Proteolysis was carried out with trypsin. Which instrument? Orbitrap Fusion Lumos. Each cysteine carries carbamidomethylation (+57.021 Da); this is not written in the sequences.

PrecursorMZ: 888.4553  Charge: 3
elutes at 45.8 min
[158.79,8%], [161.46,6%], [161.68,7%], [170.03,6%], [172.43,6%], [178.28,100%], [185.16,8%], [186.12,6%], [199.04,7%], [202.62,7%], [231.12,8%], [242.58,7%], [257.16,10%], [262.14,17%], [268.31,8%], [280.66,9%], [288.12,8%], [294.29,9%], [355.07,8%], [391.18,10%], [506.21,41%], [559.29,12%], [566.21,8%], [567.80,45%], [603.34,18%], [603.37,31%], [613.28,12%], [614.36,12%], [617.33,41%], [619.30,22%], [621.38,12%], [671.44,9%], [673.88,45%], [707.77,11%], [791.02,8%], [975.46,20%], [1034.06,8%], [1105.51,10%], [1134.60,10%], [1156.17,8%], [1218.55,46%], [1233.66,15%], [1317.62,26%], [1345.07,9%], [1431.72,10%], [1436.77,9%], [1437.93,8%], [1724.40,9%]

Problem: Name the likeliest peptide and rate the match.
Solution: KQVKHPETGEVLVNENELIDEDK
Match confidence: confident, 99%

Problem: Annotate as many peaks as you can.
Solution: 257.16 b2 | 262.14 y2 | 288.12 int. ETG | 391.18 y3 | 506.21 y4 | 559.29 b10-NH3++ | 567.80 b10++ | 603.37 b5-H2O | 613.28 int. PETGEV | 617.33 b11++ | 619.30 y5 | 621.38 b5 | 673.88 b12++ | 975.46 y8 | 1134.60 b10 | 1218.55 y10 | 1233.66 b11 | 1317.62 y11